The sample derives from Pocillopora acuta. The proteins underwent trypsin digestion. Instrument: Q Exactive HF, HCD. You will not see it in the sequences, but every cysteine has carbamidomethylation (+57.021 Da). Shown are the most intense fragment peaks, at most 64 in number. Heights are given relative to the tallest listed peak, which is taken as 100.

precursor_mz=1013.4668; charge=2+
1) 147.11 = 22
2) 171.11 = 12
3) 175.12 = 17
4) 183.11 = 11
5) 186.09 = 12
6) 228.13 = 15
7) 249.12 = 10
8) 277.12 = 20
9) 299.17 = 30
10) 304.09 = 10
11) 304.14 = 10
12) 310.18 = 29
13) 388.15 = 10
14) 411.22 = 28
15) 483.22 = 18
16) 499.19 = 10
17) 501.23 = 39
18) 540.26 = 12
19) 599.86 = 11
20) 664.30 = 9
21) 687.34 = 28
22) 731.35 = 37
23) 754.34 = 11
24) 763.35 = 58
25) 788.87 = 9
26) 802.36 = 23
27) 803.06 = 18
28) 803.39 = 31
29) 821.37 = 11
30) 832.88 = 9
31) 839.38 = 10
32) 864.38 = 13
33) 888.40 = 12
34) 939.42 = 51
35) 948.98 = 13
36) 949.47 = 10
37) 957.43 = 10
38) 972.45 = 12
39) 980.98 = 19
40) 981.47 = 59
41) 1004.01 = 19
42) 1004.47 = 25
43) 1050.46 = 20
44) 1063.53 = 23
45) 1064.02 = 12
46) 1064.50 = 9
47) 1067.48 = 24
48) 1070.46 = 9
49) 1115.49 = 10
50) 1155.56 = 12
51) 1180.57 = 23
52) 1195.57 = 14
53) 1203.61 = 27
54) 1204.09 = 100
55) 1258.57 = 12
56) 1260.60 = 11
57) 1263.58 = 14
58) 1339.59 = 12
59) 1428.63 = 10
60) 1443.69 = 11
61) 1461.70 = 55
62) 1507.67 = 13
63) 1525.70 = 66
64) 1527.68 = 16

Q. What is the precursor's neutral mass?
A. Computed: 2024.919 Da. Method: (m/z − 1.00728) × 2.

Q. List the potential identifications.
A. LGQSDPTM(ox)LQHDFETYK (very high)

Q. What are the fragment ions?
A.
ion	m/z
y1	147.11
b2	171.11
internal GQ	186.09
internal FE-CO	249.12
internal FE	277.12
b3	299.17
y2	310.18
internal GQSD	388.15
y3	411.22
b5-H2O	483.22
b5	501.23
y4	540.26
y10^2	664.30
y5	687.34
y12-CH4SO^2	731.35
y12-H2O^2	754.34
y12^2	763.35
y6	802.36
y14^2	864.38
y7	939.42
p-H2O^2	1004.47
y8-NH3	1050.46
y8	1067.48
y9	1180.57
b12	1339.59
y11	1428.63
y12-CH4SO	1461.70
y12-H2O	1507.67
y12	1525.70

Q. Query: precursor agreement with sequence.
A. The theoretical m/z is 1013.4648, which gives an error of +2.0 ppm.

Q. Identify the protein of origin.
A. Transketolase (pdam_00003282, A0A3M6TIH2, Pocillopora damicornis), residues 188 to 204 (other genes whose proteins hold it: 1).

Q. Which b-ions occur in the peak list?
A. b2, b3, b5 and b12.